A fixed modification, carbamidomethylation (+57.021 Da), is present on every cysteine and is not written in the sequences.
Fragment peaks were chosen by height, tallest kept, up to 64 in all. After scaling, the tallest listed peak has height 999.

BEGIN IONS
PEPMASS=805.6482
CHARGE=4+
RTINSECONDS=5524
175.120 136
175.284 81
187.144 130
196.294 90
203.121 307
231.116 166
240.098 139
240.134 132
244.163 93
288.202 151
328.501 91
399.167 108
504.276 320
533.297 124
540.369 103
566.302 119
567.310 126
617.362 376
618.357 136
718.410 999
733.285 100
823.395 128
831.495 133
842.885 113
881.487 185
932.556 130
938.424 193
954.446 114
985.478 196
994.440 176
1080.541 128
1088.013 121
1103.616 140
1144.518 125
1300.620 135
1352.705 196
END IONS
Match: VMEETYYHHIYHTVAIEGNTLTLSEIR, 0.90
Chemical formula: C144H219N37O45S; Calculated monoisotopic mass: 3218.5706 Da; Explained intensity: 51%; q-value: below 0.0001; From protein: Protein adenylyltransferase FICD (FICD, Q9BVA6); Position in protein: 218-244; Observed mass: 3218.564 Da
Fragment assignments: {"175.12": "y1+", "288.20": "y2+", "504.28": "y4+", "617.36": "y5+", "718.41": "y6+", "831.50": "y7+", "932.56": "y8+", "1103.62": "y10+", "231.12": "b2+", "1144.52": "b19++", "985.48": "b16-H2O++", "203.12": "a2+"}

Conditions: Sample source (organism): Homo sapiens. The sample: material: retinal pigment epithelium, organelle-enriched fraction; clinical group: early AMD (Minnesota Grading System stage 2). Digested with trypsin. The mass spectrometer was Orbitrap Fusion Lumos.